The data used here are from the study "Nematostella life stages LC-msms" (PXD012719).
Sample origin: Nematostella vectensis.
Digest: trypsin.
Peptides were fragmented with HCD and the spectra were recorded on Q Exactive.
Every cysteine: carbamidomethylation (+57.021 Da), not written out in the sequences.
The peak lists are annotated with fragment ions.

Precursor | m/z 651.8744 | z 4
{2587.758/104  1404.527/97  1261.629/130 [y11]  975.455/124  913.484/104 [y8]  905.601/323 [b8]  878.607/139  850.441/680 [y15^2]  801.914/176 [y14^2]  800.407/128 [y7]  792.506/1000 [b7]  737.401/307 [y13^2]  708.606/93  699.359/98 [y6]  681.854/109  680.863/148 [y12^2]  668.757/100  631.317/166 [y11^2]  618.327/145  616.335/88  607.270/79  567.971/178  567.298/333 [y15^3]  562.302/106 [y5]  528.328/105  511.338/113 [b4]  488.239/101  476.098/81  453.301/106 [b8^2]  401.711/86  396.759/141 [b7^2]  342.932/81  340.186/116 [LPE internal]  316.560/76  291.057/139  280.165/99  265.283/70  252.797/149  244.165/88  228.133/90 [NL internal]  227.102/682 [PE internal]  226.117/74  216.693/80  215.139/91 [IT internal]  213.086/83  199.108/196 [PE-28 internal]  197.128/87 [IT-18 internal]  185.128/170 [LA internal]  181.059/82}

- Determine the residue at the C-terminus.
  Lysine (K)

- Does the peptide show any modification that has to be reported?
  Nope.

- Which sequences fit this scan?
  LRQIPLALPELVSNFITHNLGMK, high

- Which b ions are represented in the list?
  b4, b7 and b8.

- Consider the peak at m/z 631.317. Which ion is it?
  m/z 631.317 is identified as y11^2, representing the last 11 residues (SNFITHNLGMK), charge 2+.

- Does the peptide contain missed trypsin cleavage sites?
  1 left uncut: after R2.

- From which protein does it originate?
  Spermatogenesis-associated protein 20-like TRX domain-containing protein (NEMVEDRAFT_v1g171824, A7SLB5), residues 630 to 652.